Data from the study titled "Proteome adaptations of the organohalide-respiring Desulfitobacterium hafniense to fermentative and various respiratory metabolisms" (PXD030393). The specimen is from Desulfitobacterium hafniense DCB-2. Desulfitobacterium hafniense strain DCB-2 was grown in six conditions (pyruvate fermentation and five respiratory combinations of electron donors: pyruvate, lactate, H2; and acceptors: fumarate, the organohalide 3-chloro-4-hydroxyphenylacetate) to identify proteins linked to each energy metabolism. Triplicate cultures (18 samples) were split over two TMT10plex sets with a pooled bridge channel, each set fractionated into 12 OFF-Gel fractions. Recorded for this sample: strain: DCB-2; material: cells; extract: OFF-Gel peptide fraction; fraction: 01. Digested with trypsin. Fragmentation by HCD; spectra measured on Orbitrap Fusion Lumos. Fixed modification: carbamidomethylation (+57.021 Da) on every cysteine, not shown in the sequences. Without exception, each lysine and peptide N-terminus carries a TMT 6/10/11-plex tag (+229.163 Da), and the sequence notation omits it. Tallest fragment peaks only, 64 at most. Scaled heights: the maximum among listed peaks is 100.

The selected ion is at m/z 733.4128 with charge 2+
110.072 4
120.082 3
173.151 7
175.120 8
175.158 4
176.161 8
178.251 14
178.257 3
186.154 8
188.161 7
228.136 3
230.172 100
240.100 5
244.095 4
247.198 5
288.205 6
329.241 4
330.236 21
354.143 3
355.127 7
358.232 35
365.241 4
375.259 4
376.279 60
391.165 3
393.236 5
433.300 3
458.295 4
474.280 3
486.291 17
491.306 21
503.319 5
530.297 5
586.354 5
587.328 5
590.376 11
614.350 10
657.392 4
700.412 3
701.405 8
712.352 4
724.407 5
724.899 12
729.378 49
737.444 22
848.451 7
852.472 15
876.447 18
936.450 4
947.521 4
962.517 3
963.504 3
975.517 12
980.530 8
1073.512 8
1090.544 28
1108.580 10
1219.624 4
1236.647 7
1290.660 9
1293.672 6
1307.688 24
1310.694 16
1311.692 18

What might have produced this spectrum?
QQQDFVDK
Confidence in the match: 99%

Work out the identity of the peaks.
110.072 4 ?
120.082 3 imm F
173.151 7 ?
175.120 8 ?
175.158 4 ?
176.161 8 ?
178.251 14 ?
178.257 3 ?
186.154 8 ?
188.161 7 ?
228.136 3 ?
230.172 100 intact tag
240.100 5 ?
244.095 4 int(QD)
247.198 5 ?
288.205 6 ?
329.241 4 ?
330.236 21 a1
354.143 3 ?
355.127 7 ?
358.232 35 b1
365.241 4 ?
375.259 4 ?
376.279 60 y1
391.165 3 int(QDF)
393.236 5 ?
433.300 3 ?
458.295 4 a2
474.280 3 y2-NH3
486.291 17 b2
491.306 21 y2
503.319 5 ?
530.297 5 ?
586.354 5 a3
587.328 5 ?
590.376 11 y3
614.350 10 b3
657.392 4 ?
700.412 3 ?
701.405 8 ?
712.352 4 b4-NH3
724.407 5 prec-H2O^2
724.899 12 prec-NH3^2
729.378 49 b4
737.444 22 y4
848.451 7 a5
852.472 15 y5
876.447 18 b5
936.450 4 ?
947.521 4 a6
962.517 3 y6-H2O
963.504 3 y6-NH3
975.517 12 b6
980.530 8 y6
1073.512 8 b7-NH3
1090.544 28 b7
1108.580 10 ?
1219.624 4 ?
1236.647 7 ?
1290.660 9 ?
1293.672 6 ?
1307.688 24 ?
1310.694 16 ?
1311.692 18 ?

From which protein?
Transcriptional regulator, PadR-like family (Dhaf_0503, B8FU21), residues 163 to 170.

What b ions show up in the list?
b1, b2, b3, b4, b5, b6 and b7.

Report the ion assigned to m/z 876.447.
At m/z 876.447: b5, corresponding to the first 5 residues (QQQDF), charge 1+.